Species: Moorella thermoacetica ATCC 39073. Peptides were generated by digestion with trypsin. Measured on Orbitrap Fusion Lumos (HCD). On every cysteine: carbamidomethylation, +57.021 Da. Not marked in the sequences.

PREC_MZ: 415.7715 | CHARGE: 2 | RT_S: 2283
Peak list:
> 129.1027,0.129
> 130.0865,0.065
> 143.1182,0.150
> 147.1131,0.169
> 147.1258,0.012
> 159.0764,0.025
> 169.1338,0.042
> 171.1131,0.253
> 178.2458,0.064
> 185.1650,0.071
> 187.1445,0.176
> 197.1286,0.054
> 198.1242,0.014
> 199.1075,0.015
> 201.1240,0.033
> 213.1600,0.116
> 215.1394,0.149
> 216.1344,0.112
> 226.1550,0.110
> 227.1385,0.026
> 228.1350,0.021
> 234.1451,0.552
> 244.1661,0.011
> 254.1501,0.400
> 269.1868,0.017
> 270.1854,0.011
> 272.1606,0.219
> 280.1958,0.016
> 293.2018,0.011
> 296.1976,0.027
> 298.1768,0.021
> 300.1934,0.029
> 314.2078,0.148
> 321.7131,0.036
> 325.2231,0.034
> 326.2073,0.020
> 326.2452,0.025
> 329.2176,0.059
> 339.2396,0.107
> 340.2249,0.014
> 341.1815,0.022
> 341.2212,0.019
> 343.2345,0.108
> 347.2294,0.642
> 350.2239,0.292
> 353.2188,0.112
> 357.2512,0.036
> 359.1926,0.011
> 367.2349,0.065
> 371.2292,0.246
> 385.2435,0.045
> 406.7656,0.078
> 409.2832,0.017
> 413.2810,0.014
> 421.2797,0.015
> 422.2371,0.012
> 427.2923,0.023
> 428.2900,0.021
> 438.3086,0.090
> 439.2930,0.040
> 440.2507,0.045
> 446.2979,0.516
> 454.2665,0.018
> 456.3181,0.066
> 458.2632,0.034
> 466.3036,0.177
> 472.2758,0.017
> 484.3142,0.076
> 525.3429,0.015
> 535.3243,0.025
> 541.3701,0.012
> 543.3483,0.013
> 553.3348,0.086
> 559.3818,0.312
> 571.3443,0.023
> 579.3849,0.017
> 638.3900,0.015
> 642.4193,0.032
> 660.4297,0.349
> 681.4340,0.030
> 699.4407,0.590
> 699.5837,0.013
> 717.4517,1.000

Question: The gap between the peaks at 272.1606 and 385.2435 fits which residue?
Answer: The two peaks differ by 113.0829; this matches leucine or isoleucine (L/I), residue mass 113.0841.

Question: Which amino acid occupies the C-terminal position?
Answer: Lysine (K).

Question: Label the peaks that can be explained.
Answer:
y1 +K 147.11
y2 +S 234.15
y3 +L 347.23
y4 +V 446.30
y5 +L 559.38
y5^2+ 280.20
y6 +T 660.43
y7 +G 717.45
b2 +LG 171.11
b3 +T 272.16
b4 +L 385.24
b5 +V 484.31
y1-18 129.10
y1-17 130.09
y2-18 216.13
y3-18 329.22
y4-18 428.29
y4-17^2+ 215.14
y5-18 541.37
y6-18 642.42
y6-18^2+ 321.71
y7-18 699.44
y7-18^2+ 350.22
b3-18 254.15
b4-18 367.23
b5-18 466.30
b6-18 579.38
a2 143.12
a3 244.17
a4 357.25
a5 456.32
precursor-18^2+ 406.77
int GT 159.08
int LV-28 185.17
int LS 201.12
int LV 213.16
int TLV-18 296.20
int VLS 300.19
int TLV 314.21
int LVL 326.25
int GTLV 371.23
int TLVL 427.29

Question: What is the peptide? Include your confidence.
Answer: LGTLVLSK [99%]

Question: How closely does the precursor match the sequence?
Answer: The error is +1.4 ppm, given a calculated m/z of 415.7709.

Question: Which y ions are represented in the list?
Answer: y1, y2, y3, y4, y5, y6 and y7.